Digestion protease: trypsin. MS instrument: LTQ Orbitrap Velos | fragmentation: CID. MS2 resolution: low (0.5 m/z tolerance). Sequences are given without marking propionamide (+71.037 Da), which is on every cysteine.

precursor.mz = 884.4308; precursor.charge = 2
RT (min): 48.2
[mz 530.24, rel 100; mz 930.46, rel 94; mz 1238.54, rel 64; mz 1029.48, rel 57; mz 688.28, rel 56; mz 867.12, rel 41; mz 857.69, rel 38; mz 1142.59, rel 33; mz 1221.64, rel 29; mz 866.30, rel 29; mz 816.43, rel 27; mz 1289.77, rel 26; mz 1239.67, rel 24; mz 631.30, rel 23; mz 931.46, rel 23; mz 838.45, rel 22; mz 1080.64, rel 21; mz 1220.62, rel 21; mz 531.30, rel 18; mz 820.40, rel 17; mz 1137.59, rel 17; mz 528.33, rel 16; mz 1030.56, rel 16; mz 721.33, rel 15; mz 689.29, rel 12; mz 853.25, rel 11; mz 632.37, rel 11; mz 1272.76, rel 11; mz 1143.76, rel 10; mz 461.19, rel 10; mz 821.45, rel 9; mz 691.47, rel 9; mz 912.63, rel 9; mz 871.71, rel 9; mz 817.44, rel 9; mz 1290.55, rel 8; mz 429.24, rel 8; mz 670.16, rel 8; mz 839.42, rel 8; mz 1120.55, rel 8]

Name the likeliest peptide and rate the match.
1. YESVFLVNQGTPEER (prob. 99%)

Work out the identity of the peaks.
* 461.19 = b4-18
* 530.24 = y4
* 531.30 = y4 iso1
* 631.30 = y5
* 632.37 = y5 iso1
* 670.16 = y6-18
* 688.28 = y6
* 689.29 = y6 iso1
* 721.33 = b6-18
* 816.43 = y7
* 817.44 = y7 iso1
* 820.40 = b7-18
* 821.45 = b7-18 iso1
* 838.45 = b7
* 839.42 = b7 iso1
* 930.46 = y8
* 931.46 = y8 iso1
* 1029.48 = y9
* 1030.56 = y9 iso1
* 1080.64 = b9
* 1120.55 = b10-17
* 1137.59 = b10
* 1142.59 = y10
* 1143.76 = y10 iso1
* 1220.62 = b11-18
* 1221.64 = b11-17
* 1238.54 = b11
* 1239.67 = b11 iso1
* 1289.77 = y11

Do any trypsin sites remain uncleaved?
No missed cleavages.

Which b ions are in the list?
b7, b9, b10 and b11.

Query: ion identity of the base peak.
m/z 530.24 represents y4, namely the last 4 residues (PEER), charge 1+.

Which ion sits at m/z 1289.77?
The signal at m/z 1289.77 is annotated y11: the last 11 residues (FLVNQGTPEER), charge 1+.